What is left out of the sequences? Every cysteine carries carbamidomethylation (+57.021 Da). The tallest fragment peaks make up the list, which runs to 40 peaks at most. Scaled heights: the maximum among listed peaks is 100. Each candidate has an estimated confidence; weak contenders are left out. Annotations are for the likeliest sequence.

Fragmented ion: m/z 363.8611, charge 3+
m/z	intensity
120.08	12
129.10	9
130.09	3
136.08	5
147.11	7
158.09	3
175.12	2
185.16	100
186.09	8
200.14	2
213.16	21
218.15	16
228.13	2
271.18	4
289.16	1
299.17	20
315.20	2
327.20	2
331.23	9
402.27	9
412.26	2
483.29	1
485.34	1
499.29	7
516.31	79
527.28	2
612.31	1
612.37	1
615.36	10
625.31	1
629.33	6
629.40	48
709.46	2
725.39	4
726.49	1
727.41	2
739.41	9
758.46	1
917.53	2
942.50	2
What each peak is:
175.12 → y1 +R
629.33 → y5
942.50 → y8 +GQK
158.09 → y1-NH3
612.31 → y5-NH3
739.41 → y6-H2O
120.08 → imm(F)
Candidate sequences:
#1 FGQKPDIER [fairly confident]
Theoretical neutral mass: 1088.5615 Da; Precursor error: +0.0 ppm; Share of listed intensity explained: 8%; Backbone bonds with an ion: 3 of 8; Residues whose order the peaks leave open: G2-K4, P5-E8

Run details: Material from Nicotiana benthamiana was analysed. Recorded for this sample: material: leaf nuclear fractions and isolated Cajal bodies; extract: fluorescence-activated sorted nuclei and particles, crosslink reversed; method: label-free, Orbitrap Exploris 480, top20 HCD; pooled peak list. Proteins were proteolysed with trypsin. Processing: isotope clusters collapsed and converted to charge 1; other peaks left as measured.